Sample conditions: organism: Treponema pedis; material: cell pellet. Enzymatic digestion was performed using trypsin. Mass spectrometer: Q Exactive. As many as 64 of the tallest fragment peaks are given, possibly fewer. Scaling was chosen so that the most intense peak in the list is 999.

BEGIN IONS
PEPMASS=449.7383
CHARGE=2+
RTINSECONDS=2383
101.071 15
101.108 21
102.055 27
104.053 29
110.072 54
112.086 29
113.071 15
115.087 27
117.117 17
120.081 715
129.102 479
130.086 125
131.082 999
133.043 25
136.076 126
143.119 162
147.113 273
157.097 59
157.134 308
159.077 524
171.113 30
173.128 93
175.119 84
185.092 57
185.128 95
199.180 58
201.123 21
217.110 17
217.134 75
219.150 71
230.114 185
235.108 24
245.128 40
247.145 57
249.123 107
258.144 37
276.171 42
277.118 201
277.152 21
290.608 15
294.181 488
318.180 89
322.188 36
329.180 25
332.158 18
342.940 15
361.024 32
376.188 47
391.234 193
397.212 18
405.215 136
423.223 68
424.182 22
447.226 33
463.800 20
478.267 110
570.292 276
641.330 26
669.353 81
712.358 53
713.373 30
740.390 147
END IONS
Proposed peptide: SAAVFEFK
Assignment confidence: 99%
Chemical formula: C43H63N9O12 | Share of listed intensity explained: 74% | Bond coverage: 6 of 7 | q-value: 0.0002 | Neutral mass: 897.462 Da | Order taken from the database: S1-A2
Assigned peaks: imm(K) 101.11; imm(E) 102.06; imm(F) 120.08; y1-18 129.10; y1-17 130.09; a2 131.08; internal-AV-28 143.12; y1 147.11; b2 159.08; internal-AV 171.11; internal-VF-28 219.15; b3 230.11; internal-VF 247.15; internal-FE-28 249.12; y2-18 276.17; internal-FE 277.12; y2-17 277.15; y2 294.18; internal-AVF 318.18; b4 329.18; internal-VFE 376.19; y7-18^2+ 397.21; y3-18 405.22; y3 423.22; internal-AVFE 447.23; y4 570.29; y5 669.35; y6 740.39